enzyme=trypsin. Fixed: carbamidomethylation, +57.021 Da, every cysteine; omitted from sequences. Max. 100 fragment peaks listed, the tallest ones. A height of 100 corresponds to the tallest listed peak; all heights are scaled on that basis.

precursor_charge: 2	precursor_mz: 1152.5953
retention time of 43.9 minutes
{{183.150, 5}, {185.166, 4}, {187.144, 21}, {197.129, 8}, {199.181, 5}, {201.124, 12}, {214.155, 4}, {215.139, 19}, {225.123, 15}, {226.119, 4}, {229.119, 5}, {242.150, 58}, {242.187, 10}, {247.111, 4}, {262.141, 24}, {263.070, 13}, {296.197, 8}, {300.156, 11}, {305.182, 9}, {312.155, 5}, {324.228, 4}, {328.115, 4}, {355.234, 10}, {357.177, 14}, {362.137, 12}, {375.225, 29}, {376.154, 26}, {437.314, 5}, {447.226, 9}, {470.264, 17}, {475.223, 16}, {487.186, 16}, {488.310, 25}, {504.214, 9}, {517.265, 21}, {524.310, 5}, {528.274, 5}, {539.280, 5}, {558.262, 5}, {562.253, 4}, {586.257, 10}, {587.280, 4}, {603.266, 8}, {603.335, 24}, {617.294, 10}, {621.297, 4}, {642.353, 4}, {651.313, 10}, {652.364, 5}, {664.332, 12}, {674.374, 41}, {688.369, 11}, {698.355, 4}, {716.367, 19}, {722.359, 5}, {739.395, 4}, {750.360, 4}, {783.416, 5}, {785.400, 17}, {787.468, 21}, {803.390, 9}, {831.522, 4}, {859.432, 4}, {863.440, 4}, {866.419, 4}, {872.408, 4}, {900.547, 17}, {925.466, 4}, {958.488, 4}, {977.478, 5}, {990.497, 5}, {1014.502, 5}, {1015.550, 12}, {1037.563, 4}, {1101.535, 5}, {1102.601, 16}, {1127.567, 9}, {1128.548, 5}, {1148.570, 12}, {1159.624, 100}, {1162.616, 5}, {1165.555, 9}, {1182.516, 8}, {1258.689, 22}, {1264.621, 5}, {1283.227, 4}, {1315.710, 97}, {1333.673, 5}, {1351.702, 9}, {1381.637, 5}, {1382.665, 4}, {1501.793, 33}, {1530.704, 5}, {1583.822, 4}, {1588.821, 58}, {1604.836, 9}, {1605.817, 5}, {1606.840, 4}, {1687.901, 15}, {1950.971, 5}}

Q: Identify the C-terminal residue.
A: Lysine (K)

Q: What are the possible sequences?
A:
1. IQLDM[+15.9949]VSWGVGSDLLADIIDK, probability 99%

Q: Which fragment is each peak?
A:
201.124,LD-CO internal
214.155,a2
225.123,b2-NH3
229.119,LD internal
242.150,b2
247.111,M[+15.9949]V internal
262.141,y2
263.070,DM[+15.9949] internal
300.156,LAD internal
355.234,b3
357.177,QLD internal
362.137,DM[+15.9949]V internal
375.225,y3
376.154,LDM[+15.9949] internal
470.264,b4
475.223,LDM[+15.9949]V internal
488.310,y4
504.214,QLDM[+15.9949] internal
603.335,y5
617.294,b5
652.364,b6-CH4SO
674.374,y6
688.369,a6
698.355,b6-H2O
716.367,b6
739.395,b7-CH4SO
787.468,y7
803.390,b7
900.547,y8
1102.601,y10
1127.567,b10-H2O
1128.548,b10-NH3
1159.624,y11
1258.689,y12
1315.710,y13
1501.793,y14
1588.821,y15
1687.901,y16

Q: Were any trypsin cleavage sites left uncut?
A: No.

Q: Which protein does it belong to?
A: Hop family outer membrane protein HopE (hopE, A0A0L6D671, Helicobacter pylori), residues 135 to 155; it is shared, with other genes numbering 11.

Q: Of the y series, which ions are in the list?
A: y2, y3, y4, y5, y6, y7, y8, y10, y11, y12, y13, y14, y15 and y16.

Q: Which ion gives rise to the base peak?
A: The ion y11 gives the peak at m/z 1159.624; it corresponds to the last 11 residues (GSDLLADIIDK), charge 1+.